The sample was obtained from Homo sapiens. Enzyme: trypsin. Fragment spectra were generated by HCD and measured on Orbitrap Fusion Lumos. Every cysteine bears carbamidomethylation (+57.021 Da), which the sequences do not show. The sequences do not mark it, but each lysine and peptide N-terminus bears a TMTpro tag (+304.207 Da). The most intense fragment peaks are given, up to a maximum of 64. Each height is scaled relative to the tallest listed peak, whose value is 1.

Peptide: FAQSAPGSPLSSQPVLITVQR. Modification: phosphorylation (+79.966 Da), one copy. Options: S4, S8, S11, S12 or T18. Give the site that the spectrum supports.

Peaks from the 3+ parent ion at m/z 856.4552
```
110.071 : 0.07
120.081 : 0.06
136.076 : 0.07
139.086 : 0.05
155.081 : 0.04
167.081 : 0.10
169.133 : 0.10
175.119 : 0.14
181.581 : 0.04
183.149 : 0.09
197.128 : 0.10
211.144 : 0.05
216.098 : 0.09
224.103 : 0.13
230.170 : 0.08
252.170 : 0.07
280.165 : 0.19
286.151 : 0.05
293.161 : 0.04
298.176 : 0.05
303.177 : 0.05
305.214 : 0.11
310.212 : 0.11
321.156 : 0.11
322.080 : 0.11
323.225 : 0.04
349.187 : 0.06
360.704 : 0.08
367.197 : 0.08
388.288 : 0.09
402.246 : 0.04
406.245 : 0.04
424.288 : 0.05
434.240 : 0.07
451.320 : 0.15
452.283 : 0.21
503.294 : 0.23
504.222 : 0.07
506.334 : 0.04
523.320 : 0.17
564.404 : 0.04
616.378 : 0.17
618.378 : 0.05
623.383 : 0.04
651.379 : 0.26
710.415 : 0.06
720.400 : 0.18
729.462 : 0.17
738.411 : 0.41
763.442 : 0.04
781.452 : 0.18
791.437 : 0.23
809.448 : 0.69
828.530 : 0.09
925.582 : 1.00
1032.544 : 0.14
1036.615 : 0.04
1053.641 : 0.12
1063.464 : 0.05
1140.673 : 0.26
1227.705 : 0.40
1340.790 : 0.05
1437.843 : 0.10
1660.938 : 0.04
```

It sits on S8: FAQSAPGS[Phospho]PLSSQPVLITVQR. The modification must be on S8, not on S11, to fit y_11 at 1227.705, y_12 at 1340.790 and y_13 at 1437.843. Looking at b_4 at 738.411 and b_5 at 809.448, the match is with S8, not with S4. S8 fits y_10 at 1140.673, y_11 at 1227.705 and y_13 at 1437.843; the alternative, S12, fails to.

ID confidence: 99%
Fragment annotation: imm(F) (120.081), int PG (155.081), int PV-CO (169.133), y_1 (175.119), int PL-CO (183.149), int PV (197.128), int PL (211.144), int QS (216.098), int PLS-H2O (280.165), y_2-NH3 (286.151), int PLS (298.176), y_2 (303.177), whole tag (305.214), int PVL (310.212), int PGS[Phospho] (322.080), y_3 (402.246), a_1 (424.288), b_1 (452.283), y_4 (503.294), b_2 (523.320), y_5 (616.378), a_3 (623.383), b_3 (651.379), y_13-H2O(2+) (710.415), b_4-H2O (720.400), y_6 (729.462), b_4 (738.411), a_5 (781.452), b_5-H2O (791.437), b_5 (809.448), y_7 (828.530), y_8 (925.582), b_8-H3PO4 (1032.544), y_9-NH3 (1036.615), y_9 (1053.641), y_10 (1140.673), y_11 (1227.705), y_12 (1340.790), y_13 (1437.843), y_16-H3PO4 (1660.938)